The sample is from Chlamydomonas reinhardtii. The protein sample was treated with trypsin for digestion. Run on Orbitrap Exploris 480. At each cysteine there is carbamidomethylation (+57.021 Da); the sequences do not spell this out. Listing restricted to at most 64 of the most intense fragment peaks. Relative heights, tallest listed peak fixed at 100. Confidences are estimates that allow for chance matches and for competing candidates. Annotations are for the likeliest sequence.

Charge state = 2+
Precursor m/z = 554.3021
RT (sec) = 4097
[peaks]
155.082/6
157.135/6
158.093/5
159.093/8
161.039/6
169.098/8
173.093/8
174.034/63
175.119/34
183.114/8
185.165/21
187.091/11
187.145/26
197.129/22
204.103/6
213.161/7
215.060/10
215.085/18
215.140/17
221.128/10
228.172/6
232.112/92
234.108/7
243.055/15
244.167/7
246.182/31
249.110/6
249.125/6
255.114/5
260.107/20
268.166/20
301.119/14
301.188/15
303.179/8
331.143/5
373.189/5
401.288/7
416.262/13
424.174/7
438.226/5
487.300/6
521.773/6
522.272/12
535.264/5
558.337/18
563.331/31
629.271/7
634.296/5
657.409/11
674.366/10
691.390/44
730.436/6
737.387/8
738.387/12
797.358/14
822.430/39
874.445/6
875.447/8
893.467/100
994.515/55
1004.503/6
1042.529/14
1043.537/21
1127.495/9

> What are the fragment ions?
y1 at 175.119 | y2 at 303.179 | y3 at 416.262 | y4 at 563.331 | y5 at 691.390 | y6 at 822.430 | y7 at 893.467 | y8 at 994.515 | b2 at 215.140 | y1-NH3 at 158.093 | y5-NH3 at 674.366 | b2-H2O at 197.129 | b3-H2O at 268.166 | a2 at 187.145 | int. TA-H2O at 155.082 | int. TA at 173.093 | int. MQ-CO at 232.112 | int. MQ at 260.107 | int. AMQ at 331.143

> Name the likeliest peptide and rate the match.
ITAMQFIQR
How sure: very high
Close rivals: none

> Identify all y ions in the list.
y1, y2, y3, y4, y5, y6, y7 and y8.